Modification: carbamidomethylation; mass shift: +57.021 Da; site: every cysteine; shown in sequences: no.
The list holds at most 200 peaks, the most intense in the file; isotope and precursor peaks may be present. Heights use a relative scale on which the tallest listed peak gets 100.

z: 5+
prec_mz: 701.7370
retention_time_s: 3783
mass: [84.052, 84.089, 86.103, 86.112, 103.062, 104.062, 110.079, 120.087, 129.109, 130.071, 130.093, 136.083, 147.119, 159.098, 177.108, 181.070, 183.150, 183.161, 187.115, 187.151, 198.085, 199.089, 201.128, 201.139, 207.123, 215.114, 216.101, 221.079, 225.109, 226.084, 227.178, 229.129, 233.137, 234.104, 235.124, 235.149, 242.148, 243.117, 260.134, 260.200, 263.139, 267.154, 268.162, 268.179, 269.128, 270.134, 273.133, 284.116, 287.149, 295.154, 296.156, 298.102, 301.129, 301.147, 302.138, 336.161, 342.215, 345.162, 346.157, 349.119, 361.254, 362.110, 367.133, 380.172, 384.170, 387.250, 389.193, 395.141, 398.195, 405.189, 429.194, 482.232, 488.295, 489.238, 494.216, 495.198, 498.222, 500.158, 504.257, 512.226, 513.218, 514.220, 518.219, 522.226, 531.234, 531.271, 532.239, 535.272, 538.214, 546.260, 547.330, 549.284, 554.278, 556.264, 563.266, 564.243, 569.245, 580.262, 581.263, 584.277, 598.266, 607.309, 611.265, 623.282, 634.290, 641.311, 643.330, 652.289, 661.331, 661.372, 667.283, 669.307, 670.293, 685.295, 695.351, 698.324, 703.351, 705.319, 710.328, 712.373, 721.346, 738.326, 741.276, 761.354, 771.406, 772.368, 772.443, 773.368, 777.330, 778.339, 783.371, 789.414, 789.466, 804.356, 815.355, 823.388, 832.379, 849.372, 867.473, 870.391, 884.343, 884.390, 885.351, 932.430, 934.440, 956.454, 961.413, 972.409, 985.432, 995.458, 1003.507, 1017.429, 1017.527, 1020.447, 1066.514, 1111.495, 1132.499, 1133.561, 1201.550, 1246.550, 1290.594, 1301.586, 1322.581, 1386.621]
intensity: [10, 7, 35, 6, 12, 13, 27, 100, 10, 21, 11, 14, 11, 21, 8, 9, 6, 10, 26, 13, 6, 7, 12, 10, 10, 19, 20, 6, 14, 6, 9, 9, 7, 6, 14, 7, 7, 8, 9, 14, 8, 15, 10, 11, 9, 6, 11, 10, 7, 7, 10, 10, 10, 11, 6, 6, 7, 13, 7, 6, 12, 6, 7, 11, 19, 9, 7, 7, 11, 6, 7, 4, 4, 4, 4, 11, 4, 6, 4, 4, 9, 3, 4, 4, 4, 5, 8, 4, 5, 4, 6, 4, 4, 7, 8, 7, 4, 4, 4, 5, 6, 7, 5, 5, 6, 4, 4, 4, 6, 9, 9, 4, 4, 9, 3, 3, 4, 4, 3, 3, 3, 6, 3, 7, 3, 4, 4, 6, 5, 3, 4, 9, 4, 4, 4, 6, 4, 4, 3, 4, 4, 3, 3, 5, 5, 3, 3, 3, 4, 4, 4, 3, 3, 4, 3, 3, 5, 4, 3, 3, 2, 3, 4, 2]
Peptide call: FFNTAYVYHPYHWTPIGFMDDIQNWTLK
Confidence: weak
Peaks accounted for: a2 267.154, y2 260.200, y5 661.372, y6 789.414, b5-H2O 563.266, b5-NH3 564.243, y4 547.330, b5 581.263, prec-NH3 5+ 698.324, y6-H2O 771.406, y8 1017.527, b11-NH3 1386.621

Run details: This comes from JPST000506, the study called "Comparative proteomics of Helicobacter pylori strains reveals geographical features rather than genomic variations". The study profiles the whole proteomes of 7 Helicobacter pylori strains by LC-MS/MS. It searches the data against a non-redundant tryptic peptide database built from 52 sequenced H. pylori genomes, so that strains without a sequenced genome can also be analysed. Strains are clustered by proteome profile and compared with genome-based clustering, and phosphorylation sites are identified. Protease for the digest: trypsin.